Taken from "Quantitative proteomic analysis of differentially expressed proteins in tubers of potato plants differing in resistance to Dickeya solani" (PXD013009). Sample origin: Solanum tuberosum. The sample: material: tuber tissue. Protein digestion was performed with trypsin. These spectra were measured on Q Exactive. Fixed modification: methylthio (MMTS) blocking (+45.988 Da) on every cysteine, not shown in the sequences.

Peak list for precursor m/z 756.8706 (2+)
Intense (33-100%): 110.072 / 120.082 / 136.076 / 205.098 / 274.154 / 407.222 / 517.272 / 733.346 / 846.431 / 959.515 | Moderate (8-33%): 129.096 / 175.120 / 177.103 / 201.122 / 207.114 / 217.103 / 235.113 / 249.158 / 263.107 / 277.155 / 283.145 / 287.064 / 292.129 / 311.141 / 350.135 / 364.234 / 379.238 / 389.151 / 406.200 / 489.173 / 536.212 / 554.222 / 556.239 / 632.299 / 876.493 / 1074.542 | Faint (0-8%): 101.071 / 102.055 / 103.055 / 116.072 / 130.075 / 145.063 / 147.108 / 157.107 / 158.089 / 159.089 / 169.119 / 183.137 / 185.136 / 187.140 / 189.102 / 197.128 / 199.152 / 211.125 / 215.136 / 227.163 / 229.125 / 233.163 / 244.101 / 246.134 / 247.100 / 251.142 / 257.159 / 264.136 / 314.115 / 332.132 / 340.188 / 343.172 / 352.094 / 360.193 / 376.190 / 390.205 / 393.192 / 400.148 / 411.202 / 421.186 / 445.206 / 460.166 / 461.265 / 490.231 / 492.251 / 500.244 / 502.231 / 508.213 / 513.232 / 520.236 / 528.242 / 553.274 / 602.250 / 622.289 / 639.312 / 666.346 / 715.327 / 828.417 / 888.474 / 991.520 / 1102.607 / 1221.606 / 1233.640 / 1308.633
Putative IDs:
- FGSFDILTDNEVR (99%)
Modified residues: none | Chemical formula: C67H101N17O23 | Error: +0.7 ppm | Explained intensity: 44% | Cleavages seen: 9 of 12 | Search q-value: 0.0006 | Protein: Thioredoxin domain-containing protein (KY290_016019, A0ABQ7VUB6) | Location: 198-210 | Species: Solanum tuberosum | Measured neutral mass: 1511.727 Da
Peaks accounted for:
E immonium 102.055
F immonium 120.082
y1-H2O 157.107
y1 175.120
a2 177.103
b2 205.098
y2-NH3 257.159
a3 264.136
b3 292.129
int SFD 350.135
b4-H2O 421.186
int TDNE 460.166
y4-NH3 500.244
y4 517.272
b5-H2O 536.212
b5 554.222
y5 632.299
y6 733.346
y7-H2O 828.417
y7 846.431
y8 959.515
y9 1074.542
y10 1221.606
y11 1308.633